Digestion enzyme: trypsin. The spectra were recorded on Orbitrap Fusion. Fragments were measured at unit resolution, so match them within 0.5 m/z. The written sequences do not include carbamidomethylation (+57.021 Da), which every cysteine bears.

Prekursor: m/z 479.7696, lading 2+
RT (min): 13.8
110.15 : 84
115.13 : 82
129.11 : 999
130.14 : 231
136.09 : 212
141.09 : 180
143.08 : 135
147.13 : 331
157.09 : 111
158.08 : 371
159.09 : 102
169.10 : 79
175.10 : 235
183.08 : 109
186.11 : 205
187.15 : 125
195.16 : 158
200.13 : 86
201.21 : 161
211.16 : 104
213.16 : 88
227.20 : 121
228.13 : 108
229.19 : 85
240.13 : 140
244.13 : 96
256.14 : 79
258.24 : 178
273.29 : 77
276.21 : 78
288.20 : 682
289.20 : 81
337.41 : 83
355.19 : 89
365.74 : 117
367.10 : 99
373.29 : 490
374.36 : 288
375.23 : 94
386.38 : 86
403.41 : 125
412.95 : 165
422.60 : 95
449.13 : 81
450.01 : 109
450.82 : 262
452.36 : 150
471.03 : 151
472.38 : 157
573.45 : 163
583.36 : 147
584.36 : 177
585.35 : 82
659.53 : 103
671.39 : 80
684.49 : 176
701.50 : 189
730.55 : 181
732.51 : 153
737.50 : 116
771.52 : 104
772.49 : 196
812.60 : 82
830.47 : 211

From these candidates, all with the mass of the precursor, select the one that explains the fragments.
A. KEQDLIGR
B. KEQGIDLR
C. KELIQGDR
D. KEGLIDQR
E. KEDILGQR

B: KEQGIDLR.

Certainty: very high
Fragment assignments:
y1: 175.10
b2-H2O: 240.13
b2: 258.24
y2: 288.20
y3: 403.41
p-H2O(2+): 471.03
y5: 573.45
b6: 671.39
y6: 701.50
y7: 830.47